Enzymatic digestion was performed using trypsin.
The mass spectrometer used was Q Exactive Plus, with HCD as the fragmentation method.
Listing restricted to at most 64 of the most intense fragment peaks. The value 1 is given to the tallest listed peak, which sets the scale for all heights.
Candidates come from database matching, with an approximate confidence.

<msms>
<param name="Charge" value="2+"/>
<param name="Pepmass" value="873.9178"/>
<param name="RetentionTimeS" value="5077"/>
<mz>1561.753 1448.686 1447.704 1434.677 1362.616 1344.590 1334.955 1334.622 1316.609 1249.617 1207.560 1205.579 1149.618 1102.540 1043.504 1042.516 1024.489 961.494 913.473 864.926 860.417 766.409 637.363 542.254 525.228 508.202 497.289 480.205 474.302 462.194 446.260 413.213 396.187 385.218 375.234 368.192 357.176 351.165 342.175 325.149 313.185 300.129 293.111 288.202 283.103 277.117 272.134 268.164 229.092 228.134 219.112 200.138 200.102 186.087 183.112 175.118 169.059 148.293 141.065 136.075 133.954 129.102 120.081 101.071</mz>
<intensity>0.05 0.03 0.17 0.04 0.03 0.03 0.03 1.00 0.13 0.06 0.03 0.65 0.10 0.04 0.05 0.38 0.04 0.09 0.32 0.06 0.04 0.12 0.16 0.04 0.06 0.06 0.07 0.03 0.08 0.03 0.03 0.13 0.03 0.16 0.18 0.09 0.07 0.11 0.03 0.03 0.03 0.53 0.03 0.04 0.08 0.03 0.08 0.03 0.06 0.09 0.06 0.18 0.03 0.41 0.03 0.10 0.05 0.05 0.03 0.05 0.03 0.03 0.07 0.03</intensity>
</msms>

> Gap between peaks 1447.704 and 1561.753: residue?
With a residue mass of 114.043, asparagine (N) matches the gap of 114.049.

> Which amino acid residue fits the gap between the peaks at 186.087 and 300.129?
The observed gap, 114.042, agrees with the residue mass of asparagine (N), 114.043.

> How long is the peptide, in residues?
Length: 14 residues.

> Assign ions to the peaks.
F immonium = 120.081, Y immonium = 136.075, b2-NH3 = 169.059, y1 = 175.118, b2 = 186.087, int. NI-CO = 200.138, int. NI = 228.134, int. NN = 229.092, a3 = 272.134, int. EF = 277.117, b3-NH3 = 283.103, y2 = 288.202, int. EY = 293.111, b3 = 300.129, int. NNI = 342.175, int. NIE = 357.176, y3 = 375.234, a4 = 385.218, b4-NH3 = 396.187, b4 = 413.213, y4 = 474.302, b5-NH3 = 525.228, b5 = 542.254, y5 = 637.363, y6 = 766.409, y7 = 913.473, y8 = 1042.516, y9 = 1205.579, y10-H2O = 1316.609, y10 = 1334.622, y11 = 1447.704, y12 = 1561.753

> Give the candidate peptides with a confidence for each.
ANNIEYEFEYVSLR
Match confidence: firm

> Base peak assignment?
The peak at m/z 1334.622 comes from y10, that is, the last 10 residues (EYEFEYVSLR), charge 1+.